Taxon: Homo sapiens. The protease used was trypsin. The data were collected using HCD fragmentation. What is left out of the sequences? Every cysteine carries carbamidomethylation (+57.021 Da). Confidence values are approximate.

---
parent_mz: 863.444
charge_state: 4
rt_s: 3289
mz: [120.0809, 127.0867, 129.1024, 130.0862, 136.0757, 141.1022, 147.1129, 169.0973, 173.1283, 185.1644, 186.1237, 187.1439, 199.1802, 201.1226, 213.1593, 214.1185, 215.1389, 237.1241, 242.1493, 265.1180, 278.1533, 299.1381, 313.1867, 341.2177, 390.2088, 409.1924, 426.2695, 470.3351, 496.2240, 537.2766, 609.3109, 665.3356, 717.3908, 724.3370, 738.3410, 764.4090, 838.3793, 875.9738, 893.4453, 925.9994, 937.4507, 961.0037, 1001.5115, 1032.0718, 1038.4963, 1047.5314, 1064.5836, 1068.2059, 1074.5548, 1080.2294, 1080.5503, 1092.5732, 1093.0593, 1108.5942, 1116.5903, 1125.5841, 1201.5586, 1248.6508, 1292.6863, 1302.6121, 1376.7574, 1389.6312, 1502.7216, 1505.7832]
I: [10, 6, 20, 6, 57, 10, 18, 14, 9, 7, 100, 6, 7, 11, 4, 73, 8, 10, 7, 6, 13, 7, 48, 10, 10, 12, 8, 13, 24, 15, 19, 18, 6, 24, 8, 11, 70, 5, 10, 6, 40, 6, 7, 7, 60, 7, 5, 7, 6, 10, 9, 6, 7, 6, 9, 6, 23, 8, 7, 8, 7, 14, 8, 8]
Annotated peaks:
mz,ion
147.1129,y(1) +K
278.1533,y(2) +M
409.1924,y(3) +M
496.2240,y(4) +S
609.3109,y(5) +L
724.3370,y(6) +D
838.3793,y(7) +N
937.4507,y(8) +V
1038.4963,y(9) +T
1201.5586,y(10) +Y
1302.6121,y(11) +T
1389.6312,y(12) +S
1502.7216,y(13) +L
214.1185,b(2) +NV
313.1867,b(3) +V
426.2695,b(4) +L
717.3908,b(6) +QY
1376.7574,b(12)
1505.7832,b(13) +E
129.1024,y(1)-H2O
130.0862,y(1)-NH3
1116.5903,b(20)-H2O++
1248.6508,b(22)-H2O++
186.1237,a(2)
173.1283,int(LS-CO)
185.1644,int(VL-CO)
201.1226,int(LS)
213.1593,int(VL)
237.1241,int(TY-CO)
242.1493,int(LQ)
265.1180,int(TY)
341.2177,int(VLQ)
120.0809,immonium F
136.0757,immonium Y
Likeliest peptide: NVVLQYGFKVEVEKESVLSTYTVNDLSMMK
Assignment confidence: 99%
Modifications: none
Share of listed intensity explained: 75%
Bond coverage: 19 of 29
Protein match: Carnosine N-methyltransferase (CARNMT1, Q8N4J0)
Location: 366-395
Organism: Homo sapiens